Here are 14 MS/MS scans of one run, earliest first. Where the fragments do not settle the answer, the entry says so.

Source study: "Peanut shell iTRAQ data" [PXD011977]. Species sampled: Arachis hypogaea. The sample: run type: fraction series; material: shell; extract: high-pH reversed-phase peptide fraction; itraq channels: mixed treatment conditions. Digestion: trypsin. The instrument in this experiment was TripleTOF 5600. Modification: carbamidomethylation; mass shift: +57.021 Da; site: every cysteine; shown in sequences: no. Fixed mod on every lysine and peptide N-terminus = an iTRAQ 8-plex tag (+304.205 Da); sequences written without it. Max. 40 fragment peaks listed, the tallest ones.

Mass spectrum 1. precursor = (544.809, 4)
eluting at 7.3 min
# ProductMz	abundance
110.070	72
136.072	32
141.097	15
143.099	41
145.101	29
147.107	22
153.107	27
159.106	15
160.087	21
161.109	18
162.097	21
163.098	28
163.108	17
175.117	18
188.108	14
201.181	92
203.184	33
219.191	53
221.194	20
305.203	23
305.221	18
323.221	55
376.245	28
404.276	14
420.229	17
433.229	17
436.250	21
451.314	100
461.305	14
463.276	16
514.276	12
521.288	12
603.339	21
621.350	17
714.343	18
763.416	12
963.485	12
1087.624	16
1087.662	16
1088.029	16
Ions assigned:
451.314	y1
376.245	b1
463.276	b2
621.350	b4
763.416	b9 2+
603.339	b4-H2O
Possible sequences:
#1 ASGTLDDKETVK (75%)

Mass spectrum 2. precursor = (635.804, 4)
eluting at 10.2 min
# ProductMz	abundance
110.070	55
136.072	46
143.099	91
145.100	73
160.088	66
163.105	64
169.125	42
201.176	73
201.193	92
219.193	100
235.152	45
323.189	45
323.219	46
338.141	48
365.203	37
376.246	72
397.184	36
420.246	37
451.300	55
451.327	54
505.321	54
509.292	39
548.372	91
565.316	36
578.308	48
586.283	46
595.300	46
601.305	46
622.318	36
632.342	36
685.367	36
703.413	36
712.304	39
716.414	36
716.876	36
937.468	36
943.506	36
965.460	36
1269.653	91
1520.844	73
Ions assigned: no ion series assigned
Possible sequences: none found

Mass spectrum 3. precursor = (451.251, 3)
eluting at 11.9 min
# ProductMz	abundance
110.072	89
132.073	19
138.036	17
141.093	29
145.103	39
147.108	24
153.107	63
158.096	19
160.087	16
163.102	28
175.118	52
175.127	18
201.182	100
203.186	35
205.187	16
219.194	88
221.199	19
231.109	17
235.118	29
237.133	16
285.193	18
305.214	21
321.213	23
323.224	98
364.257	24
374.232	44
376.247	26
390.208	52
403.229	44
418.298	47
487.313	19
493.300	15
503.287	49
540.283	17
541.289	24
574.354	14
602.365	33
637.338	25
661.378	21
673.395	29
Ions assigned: no ion series assigned
Possible sequences: unidentified

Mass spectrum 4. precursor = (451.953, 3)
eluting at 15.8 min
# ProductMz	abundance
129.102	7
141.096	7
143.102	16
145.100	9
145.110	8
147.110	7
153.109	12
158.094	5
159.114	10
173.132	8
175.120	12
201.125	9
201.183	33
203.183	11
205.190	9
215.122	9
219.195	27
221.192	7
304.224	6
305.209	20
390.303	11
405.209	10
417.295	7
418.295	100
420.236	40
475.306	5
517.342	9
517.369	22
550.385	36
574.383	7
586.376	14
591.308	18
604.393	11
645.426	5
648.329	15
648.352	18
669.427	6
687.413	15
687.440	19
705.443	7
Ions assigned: no ion series assigned
Possible sequences: none found

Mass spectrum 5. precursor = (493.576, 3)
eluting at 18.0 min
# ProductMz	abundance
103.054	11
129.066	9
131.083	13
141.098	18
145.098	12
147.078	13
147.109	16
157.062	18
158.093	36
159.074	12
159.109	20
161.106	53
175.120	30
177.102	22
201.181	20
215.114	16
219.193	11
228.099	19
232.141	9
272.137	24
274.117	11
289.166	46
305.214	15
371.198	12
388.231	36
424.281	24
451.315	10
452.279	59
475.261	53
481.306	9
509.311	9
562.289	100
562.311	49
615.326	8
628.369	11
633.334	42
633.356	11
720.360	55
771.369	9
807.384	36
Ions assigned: no ion series assigned
Possible sequences: no peptide assigned

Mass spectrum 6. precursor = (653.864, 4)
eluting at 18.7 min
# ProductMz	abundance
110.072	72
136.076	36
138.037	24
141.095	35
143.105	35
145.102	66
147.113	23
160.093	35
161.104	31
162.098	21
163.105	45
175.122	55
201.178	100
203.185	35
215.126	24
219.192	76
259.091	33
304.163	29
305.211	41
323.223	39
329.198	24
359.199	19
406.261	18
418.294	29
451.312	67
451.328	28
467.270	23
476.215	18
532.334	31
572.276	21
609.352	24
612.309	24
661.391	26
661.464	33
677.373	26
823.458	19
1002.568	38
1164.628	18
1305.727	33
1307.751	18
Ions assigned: no ion series assigned
Possible sequences: not identified

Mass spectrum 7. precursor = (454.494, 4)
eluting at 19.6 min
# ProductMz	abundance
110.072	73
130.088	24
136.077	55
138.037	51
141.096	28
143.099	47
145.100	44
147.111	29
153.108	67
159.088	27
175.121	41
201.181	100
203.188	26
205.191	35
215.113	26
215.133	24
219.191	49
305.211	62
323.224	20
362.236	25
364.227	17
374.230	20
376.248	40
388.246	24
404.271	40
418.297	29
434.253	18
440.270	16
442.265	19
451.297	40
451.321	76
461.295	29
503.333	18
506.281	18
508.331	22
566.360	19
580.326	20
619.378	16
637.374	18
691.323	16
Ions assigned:
451.321	y1
404.271	y5 2+
461.295	y6 2+
434.253	b1
305.211	cleaved tag
Possible sequences:
#1 EDSSGNNGSVLK (60%)

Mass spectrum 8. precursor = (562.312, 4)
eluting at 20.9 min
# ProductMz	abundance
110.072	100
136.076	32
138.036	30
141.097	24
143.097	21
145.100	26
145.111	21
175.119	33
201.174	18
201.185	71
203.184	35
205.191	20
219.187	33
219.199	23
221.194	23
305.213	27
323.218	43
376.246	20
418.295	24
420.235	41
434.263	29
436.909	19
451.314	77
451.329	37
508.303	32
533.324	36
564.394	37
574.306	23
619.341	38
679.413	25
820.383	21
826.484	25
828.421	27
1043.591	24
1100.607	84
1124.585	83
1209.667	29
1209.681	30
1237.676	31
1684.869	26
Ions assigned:
451.314	y1
418.295	b1
826.484	b4
1100.607	b6
1237.676	b7
619.341	b7 2+
828.421	y10-NH3 2+
1209.667	a7
110.072	imm. H
305.213	cleaved tag
Possible sequences:
#1 LRDHHHHHHQRK (65%)

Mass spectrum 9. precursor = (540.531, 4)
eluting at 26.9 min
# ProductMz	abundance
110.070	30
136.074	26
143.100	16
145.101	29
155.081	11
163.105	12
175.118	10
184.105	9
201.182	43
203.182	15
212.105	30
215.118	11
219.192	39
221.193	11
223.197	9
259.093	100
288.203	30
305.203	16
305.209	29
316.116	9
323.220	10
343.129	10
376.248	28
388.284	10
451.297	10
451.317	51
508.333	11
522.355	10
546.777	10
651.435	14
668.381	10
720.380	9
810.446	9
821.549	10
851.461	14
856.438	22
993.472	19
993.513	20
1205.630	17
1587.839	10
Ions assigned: no ion series assigned
Possible sequences: no peptide assigned

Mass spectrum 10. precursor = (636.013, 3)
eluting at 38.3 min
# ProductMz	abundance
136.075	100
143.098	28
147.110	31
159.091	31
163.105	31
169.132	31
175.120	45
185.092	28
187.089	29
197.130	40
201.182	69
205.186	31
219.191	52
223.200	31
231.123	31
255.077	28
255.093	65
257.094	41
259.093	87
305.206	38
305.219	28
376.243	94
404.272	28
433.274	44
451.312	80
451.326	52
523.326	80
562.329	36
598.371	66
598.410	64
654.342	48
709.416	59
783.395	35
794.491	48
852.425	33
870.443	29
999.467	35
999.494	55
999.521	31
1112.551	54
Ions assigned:
451.312	y1
598.371	y2
794.491	y4
562.329	y7 2+
376.243	b1
523.326	b2
654.342	b3
783.395	b4
870.443	b5
999.467	b6
1112.551	b7
852.425	b5-H2O
Possible sequences:
#1 AFMESELPVFK (90%)
Matched intensity: 34%
Bond coverage: 9 of 10
Order not fixed by the main ion series: P8-V9

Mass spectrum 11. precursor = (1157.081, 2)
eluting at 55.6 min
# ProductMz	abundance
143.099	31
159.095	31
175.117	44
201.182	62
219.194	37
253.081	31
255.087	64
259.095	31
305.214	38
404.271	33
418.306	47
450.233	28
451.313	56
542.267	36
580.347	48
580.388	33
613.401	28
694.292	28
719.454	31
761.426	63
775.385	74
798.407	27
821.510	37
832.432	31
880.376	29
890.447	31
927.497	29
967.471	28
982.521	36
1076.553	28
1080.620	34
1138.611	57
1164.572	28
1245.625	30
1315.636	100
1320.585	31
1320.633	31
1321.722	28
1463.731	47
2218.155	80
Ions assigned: no ion series assigned
Possible sequences: unidentified

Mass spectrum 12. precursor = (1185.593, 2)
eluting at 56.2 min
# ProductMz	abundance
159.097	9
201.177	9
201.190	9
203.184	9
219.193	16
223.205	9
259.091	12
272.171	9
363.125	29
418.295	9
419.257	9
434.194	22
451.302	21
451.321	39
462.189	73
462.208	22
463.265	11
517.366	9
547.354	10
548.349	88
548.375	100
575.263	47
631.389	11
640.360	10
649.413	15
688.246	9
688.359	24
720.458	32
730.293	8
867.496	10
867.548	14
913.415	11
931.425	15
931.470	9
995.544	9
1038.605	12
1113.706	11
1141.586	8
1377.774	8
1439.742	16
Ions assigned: no ion series assigned
Possible sequences: unidentified

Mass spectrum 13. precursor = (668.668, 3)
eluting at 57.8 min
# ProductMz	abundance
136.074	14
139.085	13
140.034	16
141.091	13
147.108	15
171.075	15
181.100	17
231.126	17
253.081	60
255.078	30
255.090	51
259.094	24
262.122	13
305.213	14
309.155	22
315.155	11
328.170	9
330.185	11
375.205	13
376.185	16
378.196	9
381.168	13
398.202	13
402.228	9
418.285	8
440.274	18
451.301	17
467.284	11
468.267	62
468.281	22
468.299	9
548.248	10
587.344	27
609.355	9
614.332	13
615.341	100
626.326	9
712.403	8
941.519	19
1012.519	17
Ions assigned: no ion series assigned
Possible sequences: none found

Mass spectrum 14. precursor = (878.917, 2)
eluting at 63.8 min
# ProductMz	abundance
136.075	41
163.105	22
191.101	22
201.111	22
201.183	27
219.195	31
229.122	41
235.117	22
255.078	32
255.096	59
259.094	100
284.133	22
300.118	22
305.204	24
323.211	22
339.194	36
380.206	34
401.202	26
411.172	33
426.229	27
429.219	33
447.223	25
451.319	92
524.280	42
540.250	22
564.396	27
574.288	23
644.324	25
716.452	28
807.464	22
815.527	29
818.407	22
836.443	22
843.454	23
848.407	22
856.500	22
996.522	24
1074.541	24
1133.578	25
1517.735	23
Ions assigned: no ion series assigned
Possible sequences: unassigned